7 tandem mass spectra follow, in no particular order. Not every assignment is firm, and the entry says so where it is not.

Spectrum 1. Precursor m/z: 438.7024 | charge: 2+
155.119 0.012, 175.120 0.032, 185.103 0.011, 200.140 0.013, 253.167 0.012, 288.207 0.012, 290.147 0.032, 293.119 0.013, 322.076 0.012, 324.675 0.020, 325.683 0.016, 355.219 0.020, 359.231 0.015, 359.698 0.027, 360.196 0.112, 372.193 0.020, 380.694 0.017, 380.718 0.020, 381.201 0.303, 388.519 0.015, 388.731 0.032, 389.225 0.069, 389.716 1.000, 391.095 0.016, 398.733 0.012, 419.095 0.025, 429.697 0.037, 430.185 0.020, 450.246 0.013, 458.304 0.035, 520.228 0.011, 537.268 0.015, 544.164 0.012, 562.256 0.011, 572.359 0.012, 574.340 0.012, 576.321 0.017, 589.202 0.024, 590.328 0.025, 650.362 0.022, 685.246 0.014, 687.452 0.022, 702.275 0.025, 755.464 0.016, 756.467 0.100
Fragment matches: none
Plausible peptides: none found

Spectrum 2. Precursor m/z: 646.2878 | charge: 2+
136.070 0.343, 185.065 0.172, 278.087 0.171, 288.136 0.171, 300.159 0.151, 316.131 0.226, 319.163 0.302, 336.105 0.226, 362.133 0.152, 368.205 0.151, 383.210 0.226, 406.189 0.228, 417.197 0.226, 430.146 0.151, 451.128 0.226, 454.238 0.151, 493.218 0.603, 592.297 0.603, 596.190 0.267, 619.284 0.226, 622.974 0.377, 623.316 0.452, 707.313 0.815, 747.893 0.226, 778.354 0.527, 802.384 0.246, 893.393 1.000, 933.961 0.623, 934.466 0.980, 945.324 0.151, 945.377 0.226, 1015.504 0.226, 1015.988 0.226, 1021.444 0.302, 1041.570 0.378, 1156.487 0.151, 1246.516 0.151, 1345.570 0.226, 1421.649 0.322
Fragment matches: none
Plausible peptides: no peptide assigned

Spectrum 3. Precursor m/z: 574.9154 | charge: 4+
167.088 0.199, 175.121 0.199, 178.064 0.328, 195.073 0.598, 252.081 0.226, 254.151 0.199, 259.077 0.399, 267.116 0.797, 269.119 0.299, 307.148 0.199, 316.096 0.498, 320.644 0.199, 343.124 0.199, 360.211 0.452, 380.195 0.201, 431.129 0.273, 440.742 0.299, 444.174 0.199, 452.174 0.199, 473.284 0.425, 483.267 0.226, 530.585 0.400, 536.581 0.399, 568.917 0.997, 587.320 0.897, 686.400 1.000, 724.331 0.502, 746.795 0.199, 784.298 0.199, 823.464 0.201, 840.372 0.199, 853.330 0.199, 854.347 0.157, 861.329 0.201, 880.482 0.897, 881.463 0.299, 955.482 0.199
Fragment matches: none
Plausible peptides: no confident match

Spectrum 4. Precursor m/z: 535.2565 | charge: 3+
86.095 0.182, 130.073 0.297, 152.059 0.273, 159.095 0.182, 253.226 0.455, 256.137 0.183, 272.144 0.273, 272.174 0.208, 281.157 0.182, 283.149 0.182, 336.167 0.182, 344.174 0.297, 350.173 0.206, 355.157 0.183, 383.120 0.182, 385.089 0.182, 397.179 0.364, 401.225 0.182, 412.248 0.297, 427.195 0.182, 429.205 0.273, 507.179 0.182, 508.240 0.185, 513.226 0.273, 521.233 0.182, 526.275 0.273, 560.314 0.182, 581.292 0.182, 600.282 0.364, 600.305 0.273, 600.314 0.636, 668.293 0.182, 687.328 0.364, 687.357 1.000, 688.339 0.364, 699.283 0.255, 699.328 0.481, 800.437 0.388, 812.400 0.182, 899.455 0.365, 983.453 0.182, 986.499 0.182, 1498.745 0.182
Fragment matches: none
Plausible peptides: unknown

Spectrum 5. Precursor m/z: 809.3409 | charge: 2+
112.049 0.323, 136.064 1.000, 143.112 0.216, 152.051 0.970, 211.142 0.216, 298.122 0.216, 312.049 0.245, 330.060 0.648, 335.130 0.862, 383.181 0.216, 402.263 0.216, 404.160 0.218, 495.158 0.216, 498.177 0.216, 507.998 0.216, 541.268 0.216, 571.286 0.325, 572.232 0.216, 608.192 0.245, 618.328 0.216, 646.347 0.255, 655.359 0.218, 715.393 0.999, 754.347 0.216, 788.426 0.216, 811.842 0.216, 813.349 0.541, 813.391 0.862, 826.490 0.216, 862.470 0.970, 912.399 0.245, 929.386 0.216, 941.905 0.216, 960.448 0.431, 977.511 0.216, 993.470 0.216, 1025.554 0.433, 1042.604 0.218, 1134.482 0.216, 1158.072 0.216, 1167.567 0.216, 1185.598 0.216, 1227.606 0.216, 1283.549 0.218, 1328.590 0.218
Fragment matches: 960.448 y7, 1283.549 y9 +C(+57.02)Y, 335.130 b3 +NGY, 495.158 b4 +C(+57.02), 618.328 y5-H3PO4, 715.393 y6-H3PO4, 862.470 y7-H3PO4
Plausible peptides:
#1 NGYC(+57.02)YFPFS(+79.97)LNR | 0.75

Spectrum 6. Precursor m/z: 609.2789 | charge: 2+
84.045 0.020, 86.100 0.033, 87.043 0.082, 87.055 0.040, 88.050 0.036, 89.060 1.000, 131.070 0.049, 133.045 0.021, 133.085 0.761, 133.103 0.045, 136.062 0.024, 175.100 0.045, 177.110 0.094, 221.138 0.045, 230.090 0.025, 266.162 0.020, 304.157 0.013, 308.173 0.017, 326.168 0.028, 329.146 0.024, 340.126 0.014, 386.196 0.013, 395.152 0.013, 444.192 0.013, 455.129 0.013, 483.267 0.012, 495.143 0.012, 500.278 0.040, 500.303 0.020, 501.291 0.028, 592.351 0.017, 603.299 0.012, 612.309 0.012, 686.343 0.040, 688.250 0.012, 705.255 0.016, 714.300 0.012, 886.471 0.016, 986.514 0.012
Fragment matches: 304.157 y2 +RE, 705.255 y5 +FSS(+79.97), 84.045 immonium E-H2O
Plausible peptides:
#1 SGLAALFSS(+79.97)RE | 0.20
#2 SGLAALFS(+79.97)SRE | 0.15
These differ only in where the modification sits.

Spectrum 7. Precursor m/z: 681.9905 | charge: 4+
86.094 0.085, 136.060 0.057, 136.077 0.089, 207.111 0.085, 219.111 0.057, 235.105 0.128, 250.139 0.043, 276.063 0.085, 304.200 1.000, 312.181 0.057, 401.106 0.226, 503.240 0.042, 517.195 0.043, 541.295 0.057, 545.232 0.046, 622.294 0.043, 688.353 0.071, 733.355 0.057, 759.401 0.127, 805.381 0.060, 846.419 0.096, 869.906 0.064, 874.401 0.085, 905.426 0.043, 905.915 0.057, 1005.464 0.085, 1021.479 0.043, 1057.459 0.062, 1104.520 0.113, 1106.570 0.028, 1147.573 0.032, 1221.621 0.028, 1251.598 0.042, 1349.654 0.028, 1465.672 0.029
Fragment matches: none
Plausible peptides: unassigned

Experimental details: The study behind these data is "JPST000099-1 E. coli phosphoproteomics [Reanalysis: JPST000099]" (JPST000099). The sample was sourced from Escherichia coli. Proteolysis was carried out with trypsin. The instrument in this experiment was TripleTOF 5600.